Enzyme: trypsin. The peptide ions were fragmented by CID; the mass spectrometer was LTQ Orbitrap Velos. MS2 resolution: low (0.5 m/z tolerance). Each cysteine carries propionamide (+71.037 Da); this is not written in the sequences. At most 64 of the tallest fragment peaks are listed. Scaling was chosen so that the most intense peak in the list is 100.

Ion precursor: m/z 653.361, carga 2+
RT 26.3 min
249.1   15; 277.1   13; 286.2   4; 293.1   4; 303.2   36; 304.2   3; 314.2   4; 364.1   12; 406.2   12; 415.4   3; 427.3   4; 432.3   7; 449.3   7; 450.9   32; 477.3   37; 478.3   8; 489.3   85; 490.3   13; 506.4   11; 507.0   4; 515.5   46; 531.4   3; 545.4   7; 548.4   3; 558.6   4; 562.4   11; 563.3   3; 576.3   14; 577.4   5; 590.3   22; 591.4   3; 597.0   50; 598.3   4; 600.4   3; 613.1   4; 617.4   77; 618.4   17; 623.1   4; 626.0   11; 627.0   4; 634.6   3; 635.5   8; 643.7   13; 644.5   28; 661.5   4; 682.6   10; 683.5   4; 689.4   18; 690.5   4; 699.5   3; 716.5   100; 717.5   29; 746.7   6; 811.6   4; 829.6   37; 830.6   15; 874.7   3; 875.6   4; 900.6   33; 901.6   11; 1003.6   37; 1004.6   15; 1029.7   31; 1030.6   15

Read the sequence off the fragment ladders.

In neutral form, the 2+ precursor at m/z 653.361 has a mass of 1304.707 Da.

With water plus a proton (19.018) as the starting point, the y ladder from the C-terminus reads:
y2 303.2: +284.2 = a gap, perhaps F + H, or H + M(+15.99), or K/Q + R
y3 432.3: +129.1 = E
y4 489.3: +57.0 = G
y5 617.4: +128.1 = K/Q
y6 716.5: +99.1 = V
y7 829.6: +113.1 = L/I
y8 900.6: +71.0 = A
y9 1029.7: +129.1 = E
Interval from the last y ion to the full peptide (MH+): 276.0 = a gap, perhaps E + F, or E + M(+15.99), or L/I + Y

The b series goes from the N-terminus, and its starting value is a proton (1.007):
b2 277.1: +276.1 = a gap, perhaps E + F, or E + M(+15.99), or L/I + Y
b3 406.2: +129.1 = E
b4 477.3: +71.1 = A
b5 590.3: +113.0 = L/I
b6 689.4: +99.1 = V
b8 874.7: +185.3 = a gap, perhaps A + N, or G + K/Q
b9 1003.6: +128.9 = E
What remains between the final b ion and the whole peptide (MH+, less water)? 284.1 = a gap, perhaps F + H, or H + M(+15.99), or K/Q + R

The steps fix <276.1>EALV(K/Q)GE<284.2>, where a mass stands for residues that they leave open. Leu and Ile weigh the same, so both are written L.

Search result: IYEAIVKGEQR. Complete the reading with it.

Gap 276.1 -> IY (276.147)
Gap 284.2 -> QR (284.160)
Total: 1304.709 Da calculated, 1304.707 Da from the precursor.

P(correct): 0.99
Assignments:
249.1	a(2)
277.1	b(2)
286.2	y(2)-NH3
303.2	y(2)
406.2	b(3)
432.3	y(3)
449.3	a(4)
450.9	y(8)^2
477.3	b(4)
478.3	b(4) 13C
489.3	y(4)
490.3	y(4) 13C
506.4	y(9)-H2O^2
515.5	y(9)^2
562.4	a(5)
590.3	b(5)
591.4	b(5) 13C
597.0	y(10)^2
600.4	y(5)-NH3
617.4	y(5)
618.4	y(5) 13C
644.5	precursor-H2O^2
661.5	a(6)
689.4	b(6)
690.5	b(6) 13C
699.5	y(6)-NH3
716.5	y(6)
717.5	y(6) 13C
829.6	y(7)
830.6	y(7) 13C
874.7	b(8)
900.6	y(8)
901.6	y(8) 13C
1003.6	b(9)
1004.6	b(9) 13C
1029.7	y(9)
1030.6	y(9) 13C